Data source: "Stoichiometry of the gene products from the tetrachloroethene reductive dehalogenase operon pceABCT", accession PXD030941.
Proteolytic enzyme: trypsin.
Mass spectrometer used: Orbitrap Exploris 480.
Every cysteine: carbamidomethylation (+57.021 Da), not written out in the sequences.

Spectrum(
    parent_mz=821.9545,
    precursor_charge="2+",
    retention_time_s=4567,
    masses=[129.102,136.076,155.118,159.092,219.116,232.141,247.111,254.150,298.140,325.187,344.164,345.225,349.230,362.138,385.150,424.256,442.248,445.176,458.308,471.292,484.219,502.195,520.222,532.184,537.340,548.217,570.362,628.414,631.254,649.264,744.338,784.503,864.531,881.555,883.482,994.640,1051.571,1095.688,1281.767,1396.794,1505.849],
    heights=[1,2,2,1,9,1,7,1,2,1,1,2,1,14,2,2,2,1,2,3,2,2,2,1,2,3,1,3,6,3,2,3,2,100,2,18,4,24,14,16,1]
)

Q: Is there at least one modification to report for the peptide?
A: Yes, modified as follows: oxidation on M1.

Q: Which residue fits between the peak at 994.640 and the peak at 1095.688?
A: Gap: 101.048 | Match: threonine (T) | Residue mass: 101.048

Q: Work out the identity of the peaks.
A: y2 +GR = 232.141; y3 +L = 345.225; y4 +I = 458.308; y6 +AV = 628.414; y8 +GV = 784.503; y9 +P = 881.555; y10 +I = 994.640; y11 +T = 1095.688; y12 +W = 1281.767; y13 +D = 1396.794; b2 +M[+15.9949]V = 247.111; b3 +D = 362.138; b4 +W = 548.217; b5 +T = 649.264; y9-NH3 = 864.531; b3-CH4SO = 298.140; b4-CH4SO = 484.219; b5-H2O = 631.254; b6-H2O = 744.338; a2 = 219.116; a4 = 520.222; int(PGV) = 254.150; int(PGVA) = 325.187; int(PGVAV) = 424.256; int(PGVAVI) = 537.340; imm W = 159.092

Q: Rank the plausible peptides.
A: M[+15.9949]VDWTIPGVAVILGR
Estimated confidence: 0.99
Other possibilities: nothing close

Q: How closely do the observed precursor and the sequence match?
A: Calculation gives m/z 821.9529, hence an error of +1.9 ppm.

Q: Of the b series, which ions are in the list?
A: b2, b3, b4 and b5.